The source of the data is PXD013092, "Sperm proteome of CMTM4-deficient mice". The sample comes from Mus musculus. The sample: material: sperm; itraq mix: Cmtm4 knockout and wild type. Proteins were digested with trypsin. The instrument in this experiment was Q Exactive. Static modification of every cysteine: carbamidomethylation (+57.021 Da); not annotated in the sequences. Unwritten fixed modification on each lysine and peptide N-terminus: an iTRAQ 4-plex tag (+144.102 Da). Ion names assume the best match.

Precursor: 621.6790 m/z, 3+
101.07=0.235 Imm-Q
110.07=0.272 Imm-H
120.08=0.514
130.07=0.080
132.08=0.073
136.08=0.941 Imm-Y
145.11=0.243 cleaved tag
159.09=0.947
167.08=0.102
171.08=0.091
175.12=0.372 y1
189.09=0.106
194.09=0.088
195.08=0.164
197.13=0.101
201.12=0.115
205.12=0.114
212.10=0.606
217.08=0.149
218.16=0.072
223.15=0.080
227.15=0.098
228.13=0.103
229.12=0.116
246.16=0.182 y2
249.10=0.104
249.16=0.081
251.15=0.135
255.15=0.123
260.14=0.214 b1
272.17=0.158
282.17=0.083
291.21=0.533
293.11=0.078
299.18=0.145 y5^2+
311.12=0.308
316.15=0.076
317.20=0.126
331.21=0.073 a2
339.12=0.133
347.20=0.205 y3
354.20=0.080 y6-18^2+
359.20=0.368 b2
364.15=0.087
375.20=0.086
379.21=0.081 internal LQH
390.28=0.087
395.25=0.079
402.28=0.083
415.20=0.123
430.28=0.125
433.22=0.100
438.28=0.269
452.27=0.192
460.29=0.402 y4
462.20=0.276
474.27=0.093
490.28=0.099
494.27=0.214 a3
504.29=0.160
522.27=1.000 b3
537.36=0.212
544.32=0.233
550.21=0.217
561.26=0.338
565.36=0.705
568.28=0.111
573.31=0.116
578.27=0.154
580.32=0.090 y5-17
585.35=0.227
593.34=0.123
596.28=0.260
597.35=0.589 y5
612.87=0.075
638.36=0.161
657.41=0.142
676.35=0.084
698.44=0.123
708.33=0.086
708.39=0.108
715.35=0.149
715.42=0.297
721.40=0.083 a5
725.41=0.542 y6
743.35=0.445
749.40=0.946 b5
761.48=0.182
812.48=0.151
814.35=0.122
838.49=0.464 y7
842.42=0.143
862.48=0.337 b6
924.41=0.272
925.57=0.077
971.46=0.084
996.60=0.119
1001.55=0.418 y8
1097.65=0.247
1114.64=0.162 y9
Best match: DVYVQLYLQHLTAR
Posterior probability: 0.99
Other candidates: none in contention
Modifications: only the fixed ones
Calculated monoisotopic mass: 1862.0172 Da
Precursor mass error: -1.1 ppm
Share of listed intensity explained: 39%
Bonds covered: 12 of 13
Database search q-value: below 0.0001
Protein: Lamina-associated polypeptide 2, isoforms alpha/zeta (Tmpo, Q61033)
Position in protein: 35-48
Precursor neutral mass: 1862.015 Da